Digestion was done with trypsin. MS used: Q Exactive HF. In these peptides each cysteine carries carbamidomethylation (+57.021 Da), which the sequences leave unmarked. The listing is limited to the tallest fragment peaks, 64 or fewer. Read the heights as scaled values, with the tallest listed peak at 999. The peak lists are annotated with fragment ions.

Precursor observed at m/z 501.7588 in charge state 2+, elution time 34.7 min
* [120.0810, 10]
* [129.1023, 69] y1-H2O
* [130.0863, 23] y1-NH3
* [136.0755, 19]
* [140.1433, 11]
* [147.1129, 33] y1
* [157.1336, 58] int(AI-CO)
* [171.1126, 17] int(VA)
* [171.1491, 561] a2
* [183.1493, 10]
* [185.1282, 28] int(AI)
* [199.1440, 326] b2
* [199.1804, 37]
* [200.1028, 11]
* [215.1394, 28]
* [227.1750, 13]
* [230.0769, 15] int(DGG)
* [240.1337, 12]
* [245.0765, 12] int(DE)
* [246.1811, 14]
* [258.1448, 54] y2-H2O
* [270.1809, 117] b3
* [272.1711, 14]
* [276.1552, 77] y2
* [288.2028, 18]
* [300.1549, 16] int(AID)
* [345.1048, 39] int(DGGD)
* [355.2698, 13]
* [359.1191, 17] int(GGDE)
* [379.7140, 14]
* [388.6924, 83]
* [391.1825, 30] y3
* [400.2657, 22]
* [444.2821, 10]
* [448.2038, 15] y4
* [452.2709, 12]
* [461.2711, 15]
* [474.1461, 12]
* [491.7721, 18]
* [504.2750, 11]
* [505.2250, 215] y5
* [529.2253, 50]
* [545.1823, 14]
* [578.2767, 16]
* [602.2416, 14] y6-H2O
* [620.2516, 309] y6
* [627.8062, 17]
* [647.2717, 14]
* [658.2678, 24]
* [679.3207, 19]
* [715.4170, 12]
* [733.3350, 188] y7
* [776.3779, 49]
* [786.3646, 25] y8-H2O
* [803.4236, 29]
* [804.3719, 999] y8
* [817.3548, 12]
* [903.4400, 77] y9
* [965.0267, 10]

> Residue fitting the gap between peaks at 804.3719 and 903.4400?
Delta = 99.0681; match: valine (V) (residue mass 99.0684).

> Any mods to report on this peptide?
No, none.

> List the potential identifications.
VVAIDGGDEK (0.99)

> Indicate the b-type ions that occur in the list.
b2 and b3.